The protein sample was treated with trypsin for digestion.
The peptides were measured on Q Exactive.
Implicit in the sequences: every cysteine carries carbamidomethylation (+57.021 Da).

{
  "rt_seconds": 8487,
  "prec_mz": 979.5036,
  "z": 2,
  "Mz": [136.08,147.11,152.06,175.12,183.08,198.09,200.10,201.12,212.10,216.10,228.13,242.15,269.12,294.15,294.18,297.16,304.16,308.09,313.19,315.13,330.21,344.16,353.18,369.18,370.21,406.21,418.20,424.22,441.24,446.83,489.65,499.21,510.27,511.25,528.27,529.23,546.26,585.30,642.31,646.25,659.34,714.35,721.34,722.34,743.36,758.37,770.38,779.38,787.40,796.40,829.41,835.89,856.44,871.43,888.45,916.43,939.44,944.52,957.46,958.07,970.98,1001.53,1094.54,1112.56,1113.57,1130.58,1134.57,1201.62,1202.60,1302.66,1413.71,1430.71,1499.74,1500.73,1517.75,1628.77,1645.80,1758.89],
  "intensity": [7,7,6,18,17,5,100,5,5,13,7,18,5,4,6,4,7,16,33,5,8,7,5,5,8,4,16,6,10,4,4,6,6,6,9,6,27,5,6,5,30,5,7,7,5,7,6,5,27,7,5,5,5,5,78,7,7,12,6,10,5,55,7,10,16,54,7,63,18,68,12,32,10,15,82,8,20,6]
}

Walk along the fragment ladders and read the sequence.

Precursor record: m/z 979.5036 | charge 2+ | neutral mass 1956.993 Da.

We read the y series from the C-terminus, starting from water plus a proton (19.018):
y1 175.12: +156.10 = R
y2 304.16: +129.04 = E
y3 418.20: +114.04 = N
y4 546.26: +128.06 = Q
y5 659.34: +113.08 = L/I
y6 787.40: +128.06 = Q
y7 888.45: +101.05 = T
y8 1001.53: +113.08 = L/I
y9 1130.58: +129.05 = E
y10 1201.62: +71.04 = A
y11 1302.66: +101.04 = T
y12 1430.71: +128.05 = Q
y13 1517.75: +87.04 = S
y14 1645.80: +128.05 = Q
y15 1758.89: +113.09 = L/I
Step from the final y ion to the whole peptide (MH+): 199.11 = possibly A + Q

The b series goes from the N-terminus, and its starting value is a proton (1.007):
b2 200.10: +199.09 = possibly A + Q
b3 313.19: +113.09 = L/I
b4 441.24: +128.05 = Q
b5 528.27: +87.03 = S
b 957.46: +429.19 = a gap of unknown composition

These singly charged ions give only part of the sequence: <199.09>LQSQTAELTQLQNER. I and L are not distinguished.

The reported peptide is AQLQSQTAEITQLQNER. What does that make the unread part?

AQ weighs 199.096, for the gap of 199.09.
Whole peptide: calculated 1956.986 Da, measured 1956.993.

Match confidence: almost certain
Peak labels: 175.12 (y1+), 183.08 (b2-NH3+), 198.09 (QS-H2O internal), 200.10 (b2+), 216.10 (QS internal), 242.15 (QL internal), 304.16 (y2+), 313.19 (b3+), 344.16 (QSQ internal), 370.21 (QLQ internal), 418.20 (y3+), 424.22 (b4-NH3+), 441.24 (b4+), 510.27 (b5-H2O+), 511.25 (b5-NH3+), 528.27 (b5+), 529.23 (y4-NH3+), 546.26 (y4+), 642.31 (y5-NH3+), 659.34 (y5+), 770.38 (y6-NH3+), 787.40 (y6+), 871.43 (y7-NH3+), 888.45 (y7+), 939.44 (b9-H2O+), 957.46 (b9+), 970.98 (prec-NH3++), 1001.53 (y8+), 1112.56 (y9-H2O+), 1130.58 (y9+), 1201.62 (y10+), 1302.66 (y11+), 1430.71 (y12+), 1499.74 (y13-H2O+), 1500.73 (y13-NH3+), 1517.75 (y13+), 1628.77 (y14-NH3+), 1645.80 (y14+), 1758.89 (y15+)